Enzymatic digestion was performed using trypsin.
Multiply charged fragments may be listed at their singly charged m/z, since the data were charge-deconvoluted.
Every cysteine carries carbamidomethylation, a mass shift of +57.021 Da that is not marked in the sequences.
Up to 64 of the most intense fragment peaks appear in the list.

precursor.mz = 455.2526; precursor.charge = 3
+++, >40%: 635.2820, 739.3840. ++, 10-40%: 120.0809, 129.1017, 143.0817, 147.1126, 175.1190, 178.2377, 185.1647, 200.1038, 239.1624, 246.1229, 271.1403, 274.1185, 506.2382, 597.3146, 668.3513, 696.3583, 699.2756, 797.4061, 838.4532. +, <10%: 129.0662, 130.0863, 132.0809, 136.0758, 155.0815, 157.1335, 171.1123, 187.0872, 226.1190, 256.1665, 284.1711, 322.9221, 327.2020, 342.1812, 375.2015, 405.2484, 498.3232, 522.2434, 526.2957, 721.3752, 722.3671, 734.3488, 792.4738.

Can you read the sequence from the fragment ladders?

Precursor m/z 455.2526 at 3+ works out to 1362.736 Da neutral mass.

y fragments, read from the C-terminus, starting with one water and one proton (19.018):
y1 147.1126: +128.0948 = K
y2 284.1711: +137.0585 = H
y? 597.3146: +313.1435 = unidentified residues
y? 668.3513: +71.0367 = A
y? 739.3840: +71.0327 = A
y? 838.4532: +99.0692 = V
MH+ exceeds the last y ion by 525.29, corresponding to unidentified residues

b series from the N-terminal end, starting value H+ (1.007):
b2 143.0817: +142.0744 = tentatively A + A
b3 200.1038: +57.0221 = G
b4 271.1403: +71.0365 = A
b5 342.1812: +71.0409 = A
b7 526.2957: +184.1145 = maybe A + L/I; order not shown

The steps fix (142.0744 Da)GAA(184.1145 Da)VAA(313.1435 Da)HK, where a mass stands for residues that they leave open.

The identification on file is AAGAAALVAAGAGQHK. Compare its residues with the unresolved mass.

The gap of 142.0744 is AA, calculated 142.074.
The gap of 184.1145 is AL, calculated 184.121.
The gap of 313.1435 is GAGQ, calculated 313.139.
The whole peptide comes to 1362.737 Da, against 1362.736 measured.

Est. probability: 0.99
Explained peaks: 147.1126 -> y1, 284.1711 -> y2, 597.3146 -> y6, 668.3513 -> y7, 739.3840 -> y8, 838.4532 -> y9, 143.0817 -> b2, 200.1038 -> b3, 271.1403 -> b4, 342.1812 -> b5, 526.2957 -> b7, 129.1017 -> y1-H2O, 130.0863 -> y1-NH3, 722.3671 -> y8-NH3, 256.1665 -> AAL internal, 327.2020 -> AAAL internal